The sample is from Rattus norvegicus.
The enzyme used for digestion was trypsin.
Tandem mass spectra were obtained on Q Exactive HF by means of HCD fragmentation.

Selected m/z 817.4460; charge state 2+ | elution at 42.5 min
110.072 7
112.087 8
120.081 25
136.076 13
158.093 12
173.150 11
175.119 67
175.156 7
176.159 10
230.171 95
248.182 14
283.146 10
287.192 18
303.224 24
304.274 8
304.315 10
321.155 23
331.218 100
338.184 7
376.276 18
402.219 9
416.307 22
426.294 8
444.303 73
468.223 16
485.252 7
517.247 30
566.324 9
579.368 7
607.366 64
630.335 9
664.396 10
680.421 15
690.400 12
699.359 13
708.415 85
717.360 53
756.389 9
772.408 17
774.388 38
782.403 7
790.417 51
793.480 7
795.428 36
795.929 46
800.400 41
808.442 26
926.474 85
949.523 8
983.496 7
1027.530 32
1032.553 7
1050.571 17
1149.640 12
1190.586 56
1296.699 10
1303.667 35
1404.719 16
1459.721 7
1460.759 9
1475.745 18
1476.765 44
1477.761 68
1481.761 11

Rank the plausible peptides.
* [TMT6plex]-TIYTPGSTVFYR 99%

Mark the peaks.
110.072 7 n/a
112.087 8 imm(R-NH3)
120.081 25 imm(F)
136.076 13 imm(Y)
158.093 12 y1-NH3
173.150 11 n/a
175.119 67 y1
175.156 7 n/a
176.159 10 n/a
230.171 95 whole tag
248.182 14 n/a
283.146 10 n/a
287.192 18 n/a
303.224 24 a1
304.274 8 n/a
304.315 10 n/a
321.155 23 y2-NH3
331.218 100 b1
338.184 7 y2
376.276 18 n/a
402.219 9 n/a
416.307 22 a2
426.294 8 b2-H2O
444.303 73 b2
468.223 16 y3-NH3
485.252 7 y3
517.247 30 n/a
566.324 9 n/a
579.368 7 a3
607.366 64 b3
630.335 9 n/a
664.396 10 n/a
680.421 15 a4
690.400 12 b4-H2O
699.359 13 n/a
708.415 85 b4
717.360 53 n/a
756.389 9 n/a
772.408 17 y6
774.388 38 n/a
782.403 7 n/a
790.417 51 n/a
793.480 7 n/a
795.428 36 n/a
795.929 46 n/a
800.400 41 n/a
808.442 26 parent-H2O(2+)
926.474 85 y8
949.523 8 b7
983.496 7 n/a
1027.530 32 y9
1032.553 7 b8-H2O
1050.571 17 b8
1149.640 12 b9
1190.586 56 y10
1296.699 10 b10
1303.667 35 y11
1404.719 16 n/a
1459.721 7 n/a
1460.759 9 n/a
1475.745 18 n/a
1476.765 44 n/a
1477.761 68 n/a
1481.761 11 n/a

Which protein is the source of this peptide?
Complement C3 (C3, P01026), residues 137 to 148.

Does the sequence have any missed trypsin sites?
The peptide contains none.